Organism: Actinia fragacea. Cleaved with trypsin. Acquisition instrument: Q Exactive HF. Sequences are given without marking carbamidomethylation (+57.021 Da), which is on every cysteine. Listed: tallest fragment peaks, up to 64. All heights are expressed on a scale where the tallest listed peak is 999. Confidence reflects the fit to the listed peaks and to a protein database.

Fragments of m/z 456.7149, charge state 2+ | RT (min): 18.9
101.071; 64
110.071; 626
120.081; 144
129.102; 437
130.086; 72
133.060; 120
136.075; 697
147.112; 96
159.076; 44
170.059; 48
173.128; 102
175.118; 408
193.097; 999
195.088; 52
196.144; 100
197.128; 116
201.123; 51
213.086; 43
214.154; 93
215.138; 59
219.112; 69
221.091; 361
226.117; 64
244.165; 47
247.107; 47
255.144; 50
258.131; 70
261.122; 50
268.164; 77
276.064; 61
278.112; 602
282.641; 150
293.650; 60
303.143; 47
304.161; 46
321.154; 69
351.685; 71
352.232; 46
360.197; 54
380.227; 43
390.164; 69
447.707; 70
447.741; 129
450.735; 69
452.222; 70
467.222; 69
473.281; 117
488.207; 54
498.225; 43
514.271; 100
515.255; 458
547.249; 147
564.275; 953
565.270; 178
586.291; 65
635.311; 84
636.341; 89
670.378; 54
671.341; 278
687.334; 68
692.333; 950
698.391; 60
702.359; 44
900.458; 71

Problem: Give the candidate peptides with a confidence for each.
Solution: GYGAPYER
Confidence: near certain, 99%

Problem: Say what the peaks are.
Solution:
136.075  Y immonium
175.118  y(1)
193.097  a(2)
221.091  b(2)
226.117  internal-GAP
261.122  internal-PY
278.112  b(3)
282.641  y(4)++
304.161  y(2)
390.164  internal-PYE
447.707  p-H2O++
467.222  y(3)
547.249  y(4)-NH3
564.275  y(4)
635.311  y(5)
692.333  y(6)

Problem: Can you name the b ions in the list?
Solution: b2 and b3.